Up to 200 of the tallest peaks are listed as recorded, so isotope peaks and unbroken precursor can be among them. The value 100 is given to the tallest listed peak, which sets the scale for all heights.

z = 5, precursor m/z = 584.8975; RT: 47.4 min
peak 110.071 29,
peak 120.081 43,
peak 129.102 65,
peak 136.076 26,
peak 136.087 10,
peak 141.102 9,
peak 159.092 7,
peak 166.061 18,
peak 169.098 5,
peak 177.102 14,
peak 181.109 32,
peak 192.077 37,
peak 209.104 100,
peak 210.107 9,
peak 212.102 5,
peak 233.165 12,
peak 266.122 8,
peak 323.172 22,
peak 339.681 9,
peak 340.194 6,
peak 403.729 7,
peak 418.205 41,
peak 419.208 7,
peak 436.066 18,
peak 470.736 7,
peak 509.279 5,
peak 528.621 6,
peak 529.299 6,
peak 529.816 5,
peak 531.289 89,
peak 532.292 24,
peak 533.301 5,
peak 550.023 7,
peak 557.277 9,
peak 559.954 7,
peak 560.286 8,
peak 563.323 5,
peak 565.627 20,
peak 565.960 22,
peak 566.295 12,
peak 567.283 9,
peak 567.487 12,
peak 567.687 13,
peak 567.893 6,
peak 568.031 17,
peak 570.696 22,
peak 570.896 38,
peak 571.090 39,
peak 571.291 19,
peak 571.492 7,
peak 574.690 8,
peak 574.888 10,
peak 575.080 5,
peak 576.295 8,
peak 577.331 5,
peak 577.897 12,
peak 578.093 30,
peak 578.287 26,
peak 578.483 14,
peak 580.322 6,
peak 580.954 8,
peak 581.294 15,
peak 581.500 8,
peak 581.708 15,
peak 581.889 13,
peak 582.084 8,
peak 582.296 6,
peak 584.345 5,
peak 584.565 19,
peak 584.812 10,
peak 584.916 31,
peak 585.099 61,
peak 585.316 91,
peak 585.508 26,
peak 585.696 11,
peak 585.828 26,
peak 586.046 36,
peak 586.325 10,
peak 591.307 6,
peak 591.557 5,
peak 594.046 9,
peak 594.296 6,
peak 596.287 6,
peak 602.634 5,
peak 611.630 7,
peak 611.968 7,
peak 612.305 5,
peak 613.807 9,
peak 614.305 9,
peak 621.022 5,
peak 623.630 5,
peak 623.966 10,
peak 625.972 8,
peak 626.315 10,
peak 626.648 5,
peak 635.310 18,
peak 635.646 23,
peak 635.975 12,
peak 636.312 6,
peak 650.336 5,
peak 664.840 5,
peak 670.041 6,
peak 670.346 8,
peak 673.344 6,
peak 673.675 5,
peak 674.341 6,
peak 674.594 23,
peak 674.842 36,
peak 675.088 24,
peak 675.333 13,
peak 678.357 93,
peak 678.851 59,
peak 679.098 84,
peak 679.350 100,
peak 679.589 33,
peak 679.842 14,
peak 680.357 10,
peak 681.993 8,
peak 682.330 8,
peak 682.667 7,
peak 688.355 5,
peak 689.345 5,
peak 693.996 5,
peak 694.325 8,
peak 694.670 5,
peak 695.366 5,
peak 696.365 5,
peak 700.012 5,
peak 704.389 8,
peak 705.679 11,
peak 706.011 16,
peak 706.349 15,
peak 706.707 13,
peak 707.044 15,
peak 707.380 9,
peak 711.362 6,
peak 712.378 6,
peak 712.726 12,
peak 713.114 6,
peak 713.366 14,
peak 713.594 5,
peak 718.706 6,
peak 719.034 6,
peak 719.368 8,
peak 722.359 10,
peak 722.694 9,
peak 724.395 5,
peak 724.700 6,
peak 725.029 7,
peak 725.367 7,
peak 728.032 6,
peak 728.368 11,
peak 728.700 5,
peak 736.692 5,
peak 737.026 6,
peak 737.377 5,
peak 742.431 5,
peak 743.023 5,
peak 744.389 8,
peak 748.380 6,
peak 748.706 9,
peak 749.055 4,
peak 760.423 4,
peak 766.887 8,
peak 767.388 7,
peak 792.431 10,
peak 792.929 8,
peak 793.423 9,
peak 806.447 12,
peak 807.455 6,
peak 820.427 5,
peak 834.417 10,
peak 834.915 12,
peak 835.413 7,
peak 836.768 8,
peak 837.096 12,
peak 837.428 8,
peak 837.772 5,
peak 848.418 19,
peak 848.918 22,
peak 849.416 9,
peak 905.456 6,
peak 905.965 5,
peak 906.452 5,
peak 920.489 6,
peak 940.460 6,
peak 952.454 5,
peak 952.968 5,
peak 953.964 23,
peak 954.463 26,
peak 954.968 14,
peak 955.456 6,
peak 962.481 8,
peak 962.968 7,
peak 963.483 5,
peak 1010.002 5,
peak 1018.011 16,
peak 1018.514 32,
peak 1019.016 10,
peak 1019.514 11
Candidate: AHGFNFIRGPETREQYPNKFIQRD
Match confidence: 0.90
Formula: C131H194N40O37
Calculated mass: 2919.4529 Da
Precursor mass error: -0.6 ppm
Bond coverage: 11 of 23
Protein match: Cytosolic purine 5'-nucleotidase (NT5C2, P49902)
Residues: 122-145
Species: Homo sapiens
Peaks accounted for: 110.071 = H immonium; 120.081 = F immonium; 136.076 = Y immonium; 181.109 = a_2; 209.104 = b_2; 210.107 = b_2 iso1; 266.122 = b_3; 339.681 = y_5^2; 403.729 = y_6^2; 418.205 = y_3; 419.208 = y_3 iso1; 509.279 = y_8^2; 531.289 = y_4; 532.292 = y_4 iso1; 565.627 = y_13^3; 565.960 = y_13^3 iso1; 566.295 = y_13^3 iso2; 580.954 = b_15^3; 581.294 = precursor-H2O^5; 581.500 = precursor-NH3^5; 613.807 = b_11^2; 614.305 = b_11^2 iso1; 635.310 = b_16^3; 635.646 = b_16^3 iso1; 635.975 = b_16^3 iso2; 636.312 = b_16^3 iso3; 678.357 = y_5; 705.679 = b_18^3; 706.011 = b_18^3 iso1; 706.349 = b_18^3 iso2; 748.380 = b_19^3; 806.447 = y_6; 807.455 = y_6 iso1; 836.768 = y_20^3; 837.096 = y_20^3 iso1; 837.428 = y_20^3 iso2; 920.489 = y_7; 952.454 = b_16^2

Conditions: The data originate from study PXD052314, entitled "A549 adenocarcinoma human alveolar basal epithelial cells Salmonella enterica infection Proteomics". Species in the dataset: Escherichia coli and Homo sapiens. Sample details: strain: A549; material: cells. Note that the peptides were measured with no protease digestion. Instrument = Orbitrap Exploris 480; fragmentation = HCD.